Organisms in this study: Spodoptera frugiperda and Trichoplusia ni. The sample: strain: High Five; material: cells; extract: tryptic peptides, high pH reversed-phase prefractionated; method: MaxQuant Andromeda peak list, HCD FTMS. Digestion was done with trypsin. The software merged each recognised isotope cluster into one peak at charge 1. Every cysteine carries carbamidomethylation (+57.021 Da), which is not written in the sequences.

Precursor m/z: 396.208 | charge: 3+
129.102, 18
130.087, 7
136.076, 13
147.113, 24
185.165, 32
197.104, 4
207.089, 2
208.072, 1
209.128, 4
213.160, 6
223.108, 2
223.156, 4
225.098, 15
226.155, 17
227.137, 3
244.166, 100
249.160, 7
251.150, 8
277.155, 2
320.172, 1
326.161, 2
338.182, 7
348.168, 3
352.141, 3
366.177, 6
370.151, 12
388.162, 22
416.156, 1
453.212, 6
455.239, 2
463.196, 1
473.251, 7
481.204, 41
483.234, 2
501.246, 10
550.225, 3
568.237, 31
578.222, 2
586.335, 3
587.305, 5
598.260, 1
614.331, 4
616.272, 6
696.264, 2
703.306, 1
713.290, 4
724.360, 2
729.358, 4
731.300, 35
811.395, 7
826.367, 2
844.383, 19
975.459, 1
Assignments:
* 147.11 = y1
* 244.17 = y2
* 587.31 = y5
* 724.36 = y6
* 811.40 = y7
* 213.16 = b2
* 129.10 = y1-H2O
* 130.09 = y1-NH3
* 226.16 = y2-H2O
* 227.14 = y2-NH3
* 185.17 = a2
* 320.17 = internal-SHL-H2O
* 338.18 = internal-SHL
* 366.18 = internal-HLD
* 370.15 = internal-YSH-H2O
* 388.16 = internal-YSH
* 453.21 = internal-SHLD
* 481.20 = internal-HLDD
* 501.25 = internal-LYSH
* 136.08 = Y immonium
Assignment: VLYSHLDDPK
Chance of being right: 99%
Formula: C54H83N13O17; Calculated monoisotopic mass: 1185.6030 Da; Share of listed intensity explained: 64%; Cleavages seen: 6 of 9; Order taken from the database: V1-L2, L6-D8